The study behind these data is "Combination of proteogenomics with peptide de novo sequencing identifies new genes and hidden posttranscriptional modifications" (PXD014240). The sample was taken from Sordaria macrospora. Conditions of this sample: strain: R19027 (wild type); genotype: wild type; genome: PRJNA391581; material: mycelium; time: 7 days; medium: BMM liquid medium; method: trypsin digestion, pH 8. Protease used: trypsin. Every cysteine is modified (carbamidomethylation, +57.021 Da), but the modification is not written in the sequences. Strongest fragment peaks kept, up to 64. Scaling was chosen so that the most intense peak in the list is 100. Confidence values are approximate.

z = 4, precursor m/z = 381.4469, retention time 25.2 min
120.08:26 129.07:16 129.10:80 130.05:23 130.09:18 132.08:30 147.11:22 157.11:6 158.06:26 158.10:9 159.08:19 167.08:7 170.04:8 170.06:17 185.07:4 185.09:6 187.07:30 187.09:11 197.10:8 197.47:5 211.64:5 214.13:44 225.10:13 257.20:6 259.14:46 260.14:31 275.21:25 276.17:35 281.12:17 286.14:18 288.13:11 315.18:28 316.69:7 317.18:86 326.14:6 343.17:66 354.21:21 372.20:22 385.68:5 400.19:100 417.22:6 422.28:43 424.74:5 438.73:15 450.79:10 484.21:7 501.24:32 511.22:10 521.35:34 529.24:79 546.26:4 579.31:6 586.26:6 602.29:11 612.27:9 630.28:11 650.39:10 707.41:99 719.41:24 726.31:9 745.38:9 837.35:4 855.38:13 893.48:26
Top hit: RGEGETWGEVFKK, 0.99
Mass error: +0.6 ppm | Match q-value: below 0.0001 | Protein match: DUF952 domain protein (SMACR_06556, A0A8S9A011) | Protein's organism: Sordaria macrospora | Precursor neutral mass: 1521.758 Da
Explained peaks: imm. F = 120.08, y1-H2O = 129.10, y1-NH3 = 130.09, y1 = 147.11, GE-CO internal = 159.08, GE internal = 187.07, b2-NH3 = 197.10, y3²⁺ = 211.64, b2 = 214.13, y2-H2O = 257.20, TW-CO internal = 260.14, y2 = 275.21, FK internal = 276.17, GEV internal = 286.14, TW internal = 288.13, a3 = 315.18, y5-H2O²⁺ = 316.69, b3-NH3 = 326.14, b3 = 343.17, y6²⁺ = 354.21, a4 = 372.20, b4 = 400.19, y3 = 422.28, y7-NH3²⁺ = 438.73, a5 = 501.24, b5-H2O = 511.22, y4 = 521.35, b5 = 529.24, a6 = 602.29, b6-H2O = 612.27, b6 = 630.28, y5 = 650.39, y6 = 707.41, b8-H2O = 855.38, y7 = 893.48